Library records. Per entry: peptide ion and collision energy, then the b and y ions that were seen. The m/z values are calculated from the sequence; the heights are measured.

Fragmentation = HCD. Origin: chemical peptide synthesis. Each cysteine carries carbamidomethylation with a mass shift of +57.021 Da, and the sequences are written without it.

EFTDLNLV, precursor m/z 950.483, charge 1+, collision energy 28
(231.170 12.65) (y2)
(277.118 21.84) (b2)
(493.193 75.88) (b4)
(606.277 62.06) (b5)
(720.320 70.12) (b6)
(833.404 100.00) (b7)

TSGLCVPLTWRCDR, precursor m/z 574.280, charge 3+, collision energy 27
(175.119 4.00) (y1)
(189.087 15.00) (b2)
(246.108 10.00) (b3)
(359.193 5.00) (b4)
(552.274 42.99) (y8^2)
(601.809 28.00) (y9^2)
(681.824 100.00) (y10^2)
(738.366 16.00) (y11^2)
(766.877 97.02) (y12^2)
(810.393 18.99) (y13^2)

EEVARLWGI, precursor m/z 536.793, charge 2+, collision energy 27
(132.102 33.01) (y1)
(189.123 89.01) (y2)
(259.092 49.00) (b2)
(375.203 20.00) (y3)
(407.750 14.00) (y7^2)
(471.246 4.00) (b8^2)
(585.299 8.00) (b5)
(644.388 33.01) (y5)
(698.383 16.00) (b6)
(715.425 93.02) (y6)
(814.493 100.00) (y7)
(884.462 26.00) (b7)
(941.484 17.00) (b8)
(943.536 8.00) (y8)

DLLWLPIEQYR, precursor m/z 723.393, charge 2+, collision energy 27
(229.118 26.00) (b2)
(342.202 33.01) (b3)
(403.214 7.00) (y6^2)
(459.756 3.00) (y7^2)
(466.241 2.00) (y3)
(528.282 24.00) (b4)
(595.283 2.00) (y4)
(641.366 9.00) (b5)
(708.367 1.00) (y5)
(805.420 100.00) (y6)
(918.504 35.01) (y7)
(1104.584 21.00) (y8)
(1217.668 2.00) (y9)

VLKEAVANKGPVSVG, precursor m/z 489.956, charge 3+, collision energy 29
(175.108 57.81) (y2)
(213.160 26.51) (b2)
(262.140 9.64) (y3)
(320.705 6.02) (b6^2)
(341.255 7.23) (b3)
(356.224 3.61) (b7^2)
(458.261 3.61) (y5)
(470.297 18.07) (b4)
(477.293 2.41) (b9^2)
(505.803 13.26) (b10^2)
(515.282 6.02) (y6)
(541.334 40.97) (b5)
(554.330 12.05) (b11^2)
(603.864 31.32) (b12^2)
(628.354 10.85) (y13^2)
(640.403 60.25) (b6)
(643.377 4.82) (y7)
(647.380 100.00) (b13^2)
(684.896 3.61) (y14^2)
(711.440 24.10) (b7)
(757.420 9.64) (y8)
(825.483 15.66) (b8)
(828.457 13.26) (y9)
(1010.599 3.61) (b10)

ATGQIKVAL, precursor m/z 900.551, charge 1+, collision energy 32
(173.092 21.00) (b2)
(358.172 87.99) (b4)
(430.302 33.01) (y4)
(471.256 50.98) (b5)
(543.386 9.00) (y5)
(599.351 16.00) (b6)
(698.420 100.00) (b7)
(728.466 4.00) (y7)
(769.457 32.01) (b8)

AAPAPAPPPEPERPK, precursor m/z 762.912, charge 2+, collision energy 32
(143.081 2.00) (b2)
(240.134 27.00) (b3)
(244.166 1.00) (y2)
(311.171 16.00) (b4)
(400.267 2.00) (y3)
(408.224 6.00) (b5)
(426.732 4.00) (y7^2)
(475.259 18.99) (y8^2)
(479.261 10.00) (b6)
(523.785 100.00) (y9^2)
(559.304 3.00) (y10^2)
(607.830 17.00) (y11^2)
(626.362 9.00) (y5)
(643.349 3.00) (y12^2)
(691.875 17.00) (y13^2)
(727.394 2.00) (y14^2)
(852.457 9.00) (y7)
(899.462 1.00) (b10)
(949.510 14.00) (y8)
(1046.563 50.00) (y9)
(1117.600 5.00) (y10)
(1214.653 31.01) (y11)
(1285.690 3.00) (y12)

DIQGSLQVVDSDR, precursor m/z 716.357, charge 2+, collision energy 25
(175.119 6.00) (y1)
(229.118 24.00) (b2)
(290.146 1.00) (y2)
(357.177 24.00) (b3)
(377.178 13.00) (y3)
(414.198 12.00) (b4)
(492.205 37.01) (y4)
(501.230 11.00) (b5)
(591.273 48.00) (y5)
(602.302 85.01) (y11^2)
(614.314 7.00) (b6)
(658.844 2.00) (y12^2)
(690.342 36.01) (y6)
(742.373 10.00) (b7)
(818.400 54.00) (y7)
(841.441 16.00) (b8)
(931.484 28.00) (y8)
(940.510 6.00) (b9)
(1018.516 23.00) (y9)
(1075.538 100.00) (y10)
(1203.596 18.99) (y11)

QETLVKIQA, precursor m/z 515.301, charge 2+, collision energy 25
(218.114 26.00) (y2)
(258.108 41.99) (b2)
(331.198 14.00) (y3)
(336.226 4.00) (y6^2)
(359.156 10.00) (b3)
(386.750 11.00) (y7^2)
(406.747 3.00) (b7^2)
(459.293 100.00) (y4)
(470.777 15.00) (b8^2)
(472.240 5.00) (b4)
(558.361 89.01) (y5)
(571.309 8.00) (b5)
(671.445 34.01) (y6)
(699.404 1.00) (b6)
(772.493 72.02) (y7)
(812.488 13.00) (b7)
(901.535 7.00) (y8)
(940.546 2.00) (b8)

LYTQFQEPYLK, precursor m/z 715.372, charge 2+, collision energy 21
(147.113 21.57) (y1)
(260.197 5.88) (y2)
(277.155 52.93) (b2)
(378.202 19.60) (b3)
(423.260 1.96) (y3)
(506.261 11.77) (b4)
(520.313 50.98) (y4)
(526.774 5.88) (y8^2)
(577.298 100.00) (y9^2)
(649.356 23.54) (y5)
(653.329 13.72) (b5)
(658.830 21.57) (y10^2)
(777.414 35.30) (y6)
(781.388 9.80) (b6)
(910.430 15.69) (b7)
(924.483 60.79) (y7)
(1007.483 1.96) (b8)
(1052.541 27.44) (y8)
(1153.589 80.37) (y9)
(1170.547 3.92) (b9)
(1283.631 13.72) (b10)
(1316.652 3.92) (y10)

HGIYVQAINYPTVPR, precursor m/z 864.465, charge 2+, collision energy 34
(175.119 11.00) (y1)
(195.088 100.00) (b2)
(272.172 22.00) (y2)
(308.172 60.99) (b3)
(371.240 5.00) (y3)
(471.235 28.00) (b4)
(569.341 26.00) (y5)
(570.303 16.00) (b5)
(580.298 1.00) (b10^2)
(698.362 6.00) (b6)
(732.404 11.00) (y6)
(769.399 10.00) (b7)
(846.447 21.00) (y7)
(882.483 4.00) (b8)
(959.531 17.00) (y8)
(996.526 4.00) (b9)
(1030.568 28.00) (y9)
(1158.627 40.99) (y10)
(1257.695 25.00) (y11)
(1420.758 34.01) (y12)
(1533.842 12.00) (y13)
(1590.864 14.00) (y14)

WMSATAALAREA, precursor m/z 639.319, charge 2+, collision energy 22
(219.098 17.00) (y2)
(375.199 31.01) (y3)
(405.159 58.01) (b3)
(446.236 54.00) (y4)
(476.196 31.01) (b4)
(530.274 30.00) (b10^2)
(559.320 42.99) (y5)
(577.244 27.00) (b5)
(594.795 60.99) (b11^2)
(648.281 21.00) (b6)
(701.394 68.99) (y7)
(719.318 21.00) (b7)
(802.442 68.99) (y8)
(832.402 25.00) (b8)
(873.479 100.00) (y9)
(903.439 10.00) (b9)
(1059.540 37.01) (b10)

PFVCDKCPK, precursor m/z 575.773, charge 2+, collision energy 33
(147.113 8.00) (y1)
(244.166 36.01) (y2)
(245.128 100.00) (b2)
(344.197 18.99) (b3)
(404.196 25.00) (y3)
(453.712 21.00) (y7^2)
(502.720 2.00) (b8^2)
(504.228 6.00) (b4)
(527.246 37.99) (y8^2)
(532.291 29.00) (y4)
(619.254 13.00) (b5)
(647.318 16.00) (y5)
(747.349 5.00) (b6)
(807.349 68.02) (y6)
(906.417 79.00) (y7)
(1053.486 33.01) (y8)

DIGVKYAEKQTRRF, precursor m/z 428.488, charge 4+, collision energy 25
(229.118 3.00) (b2)
(418.248 2.00) (y6^2)
(442.914 8.00) (y10^3)
(475.937 2.00) (y11^3)
(482.770 1.00) (y7^2)
(494.944 100.00) (y12^3)
(518.288 4.00) (y8^2)
(532.639 2.00) (y13^3)
(599.820 11.00) (y9^2)
(663.867 6.00) (y10^2)